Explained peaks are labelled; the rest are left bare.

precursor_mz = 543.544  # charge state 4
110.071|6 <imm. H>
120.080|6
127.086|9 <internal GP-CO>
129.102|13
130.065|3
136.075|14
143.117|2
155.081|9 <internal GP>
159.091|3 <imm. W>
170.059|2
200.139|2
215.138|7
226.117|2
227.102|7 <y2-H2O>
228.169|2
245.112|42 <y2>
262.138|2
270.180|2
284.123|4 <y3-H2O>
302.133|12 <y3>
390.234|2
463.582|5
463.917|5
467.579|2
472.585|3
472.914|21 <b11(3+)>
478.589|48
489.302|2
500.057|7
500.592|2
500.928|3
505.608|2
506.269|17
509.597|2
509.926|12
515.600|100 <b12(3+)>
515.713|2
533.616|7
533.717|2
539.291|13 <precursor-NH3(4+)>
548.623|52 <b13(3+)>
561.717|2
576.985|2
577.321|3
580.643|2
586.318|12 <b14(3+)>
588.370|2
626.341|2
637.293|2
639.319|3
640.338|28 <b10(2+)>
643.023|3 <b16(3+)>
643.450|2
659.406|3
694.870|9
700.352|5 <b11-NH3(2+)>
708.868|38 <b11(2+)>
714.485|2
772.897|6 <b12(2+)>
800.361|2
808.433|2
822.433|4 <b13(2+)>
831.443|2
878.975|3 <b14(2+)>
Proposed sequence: ERPRLWVMPNHQVLLGPE [probable]
Bond coverage: 7 of 17
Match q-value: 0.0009
From protein: Proline-rich acidic protein 1 (PRAP1, Q96NZ9)
Residues: 124-141
Species: Homo sapiens
Neutral mass: 2170.147 Da
Stretches of unproven order: E1-N10, P17-E18

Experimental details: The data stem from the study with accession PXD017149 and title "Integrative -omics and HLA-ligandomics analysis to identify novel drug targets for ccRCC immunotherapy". Biological source: Homo sapiens. The sample: material: tumor tissue; clinical group: clear cell renal cell carcinoma; extract: HLA class II peptides (Tü39 and L243 immunoprecipitation). Was there a digestion step? No, the peptides were measured without protease treatment. The spectra come from LTQ Orbitrap, and fragmentation was by HCD.